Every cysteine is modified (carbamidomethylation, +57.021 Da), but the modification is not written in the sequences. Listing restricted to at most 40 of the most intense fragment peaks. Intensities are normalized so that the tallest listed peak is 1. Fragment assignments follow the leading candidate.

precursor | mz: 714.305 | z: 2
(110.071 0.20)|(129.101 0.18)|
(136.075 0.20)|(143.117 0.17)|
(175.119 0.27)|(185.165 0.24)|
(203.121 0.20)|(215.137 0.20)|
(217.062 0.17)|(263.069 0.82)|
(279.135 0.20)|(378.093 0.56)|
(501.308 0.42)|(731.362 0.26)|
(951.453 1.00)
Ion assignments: 175.119 [y1], 501.308 [y5], 731.362 [y7], 951.453 [y9], 263.069 [b2], 378.093 [b3], 136.075 [Y immonium]
Putative peptide: M(+15.99)DDVGYDDIGGVR (90%)
Modifications: oxidation on M1; Explained intensity: 69%; Backbone bonds with an ion: 6 of 12; Neutral mass: 1426.595 Da

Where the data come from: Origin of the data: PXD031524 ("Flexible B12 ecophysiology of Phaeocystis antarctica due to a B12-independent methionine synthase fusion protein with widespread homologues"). Sample from Phaeocystis antarctica. Proteolysis was carried out with trypsin. Measurements were performed with Q Exactive as the instrument.